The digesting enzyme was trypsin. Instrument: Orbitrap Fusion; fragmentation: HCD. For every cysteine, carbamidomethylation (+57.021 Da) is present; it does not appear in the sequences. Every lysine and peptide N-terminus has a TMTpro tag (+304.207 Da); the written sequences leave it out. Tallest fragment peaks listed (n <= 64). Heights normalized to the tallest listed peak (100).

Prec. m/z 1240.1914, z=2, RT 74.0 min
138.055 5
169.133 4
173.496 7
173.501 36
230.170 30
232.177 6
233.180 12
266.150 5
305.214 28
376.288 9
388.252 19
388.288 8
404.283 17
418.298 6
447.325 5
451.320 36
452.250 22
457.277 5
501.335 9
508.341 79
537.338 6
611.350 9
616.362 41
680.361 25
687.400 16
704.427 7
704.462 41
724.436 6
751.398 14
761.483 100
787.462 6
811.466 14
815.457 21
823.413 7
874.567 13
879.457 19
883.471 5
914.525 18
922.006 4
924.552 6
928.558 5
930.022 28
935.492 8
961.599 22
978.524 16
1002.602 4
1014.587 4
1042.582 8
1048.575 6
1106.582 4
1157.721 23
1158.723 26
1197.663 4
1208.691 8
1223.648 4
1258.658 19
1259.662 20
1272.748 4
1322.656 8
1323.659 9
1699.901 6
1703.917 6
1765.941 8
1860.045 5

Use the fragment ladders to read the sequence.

The precursor at m/z 1240.1914 with charge 2+ has a neutral mass of 2478.368 Da.

y series (read from the C-terminus; start 19.018, water plus a proton):
y1 451.320: +432.302 = K(+304.21)
y2 508.341: +57.021 = G
y4 704.462: +196.121 = a mass that would fit P + V
y5 761.483: +57.021 = G
y6 874.567: +113.084 = L/I
y7 961.599: +87.032 = S
y9 1157.721: +196.122 = a mass that would fit P + V
y10 1272.748: +115.027 = D
From the final y ion to the whole peptide (MH+): 1206.63 = a stretch that the mass alone does not identify

With a proton (1.007) as the starting point, the b ladder from the N-terminus reads:
b1 452.250: +451.243 = M(+15.99) with the terminal +304.21
b3 680.361: +228.111 = a mass that would fit D + L/I, or E + V, or M + P
b4 751.398: +71.037 = A
b5 879.457: +128.059 = Q
b6 978.524: +99.067 = V
b7 1106.582: +128.058 = Q
b9 1322.656: +216.074 = a mass that would fit D + T, or E + S

Joining the ladders at b 1106.582 and y 1272.748: 101.05 = T

Together the steps give M[+15.9949](228.111 Da)AQVQTD(196.122 Da)SLG(196.121 Da)GK, with each open stretch written as its mass. L is written for L/I.

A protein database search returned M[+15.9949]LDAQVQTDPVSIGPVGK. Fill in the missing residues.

- LD: calculated 228.111, observed 228.111
- PV: calculated 196.121, observed 196.122
- PV: calculated 196.121, observed 196.121
The peptide's calculated mass is 2478.365 Da.

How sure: confident, 99%
Marked peaks: {"cleaved tag": 305.214, "y1": 451.320, "b1": 452.250, "b2-CH4SO": 501.335, "y2": 508.341, "a2": 537.338, "b3-CH4SO": 616.362, "b3": 680.361, "y11²⁺": 687.400, "y4": 704.462, "b4": 751.398, "y5": 761.483, "b5-CH4SO": 815.457, "y6": 874.567, "b5": 879.457, "b6-CH4SO": 914.525, "y7": 961.599, "b6": 978.524, "b7-CH4SO": 1042.582, "b7": 1106.582, "y9": 1157.721, "y9+i": 1158.723, "b9-CH4SO": 1258.658, "b9-CH4SO+i": 1259.662, "y10": 1272.748, "b9": 1322.656, "b9+i": 1323.659}